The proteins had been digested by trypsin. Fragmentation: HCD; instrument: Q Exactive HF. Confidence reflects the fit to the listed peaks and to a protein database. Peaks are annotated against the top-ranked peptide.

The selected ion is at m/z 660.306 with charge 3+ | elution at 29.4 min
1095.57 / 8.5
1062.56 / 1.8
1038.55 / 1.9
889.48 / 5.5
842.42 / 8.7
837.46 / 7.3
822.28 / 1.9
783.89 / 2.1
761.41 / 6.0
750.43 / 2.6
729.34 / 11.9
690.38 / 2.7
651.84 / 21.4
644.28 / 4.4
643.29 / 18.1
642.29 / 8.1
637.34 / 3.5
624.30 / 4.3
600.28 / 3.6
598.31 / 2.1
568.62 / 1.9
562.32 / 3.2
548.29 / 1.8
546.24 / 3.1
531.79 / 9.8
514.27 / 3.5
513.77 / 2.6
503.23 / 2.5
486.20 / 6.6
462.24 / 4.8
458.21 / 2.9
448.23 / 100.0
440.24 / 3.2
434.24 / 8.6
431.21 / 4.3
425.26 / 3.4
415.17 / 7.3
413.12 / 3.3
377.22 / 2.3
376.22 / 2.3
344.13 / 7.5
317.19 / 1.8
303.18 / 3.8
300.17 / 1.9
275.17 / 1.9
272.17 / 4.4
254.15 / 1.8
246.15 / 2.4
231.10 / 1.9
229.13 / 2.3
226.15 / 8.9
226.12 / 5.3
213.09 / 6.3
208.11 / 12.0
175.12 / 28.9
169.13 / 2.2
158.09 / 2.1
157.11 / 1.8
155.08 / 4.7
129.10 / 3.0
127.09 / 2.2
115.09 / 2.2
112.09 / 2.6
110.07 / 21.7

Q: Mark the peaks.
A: 175.12 [y1] | 425.26 [y3] | 562.32 [y4] | 690.38 [y5] | 761.41 [y6] | 889.48 [y7] | 513.77 [y8²⁺] | 783.89 [y12²⁺] | 568.62 [y13³⁺] | 413.12 [b3] | 157.11 [y1-H2O] | 158.09 [y1-NH3] | 110.07 [immonium H] | 112.09 [immonium R-NH3]

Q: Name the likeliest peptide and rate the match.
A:
#1 C[+57.0215]DHYYTLHQAQHHLR (99%)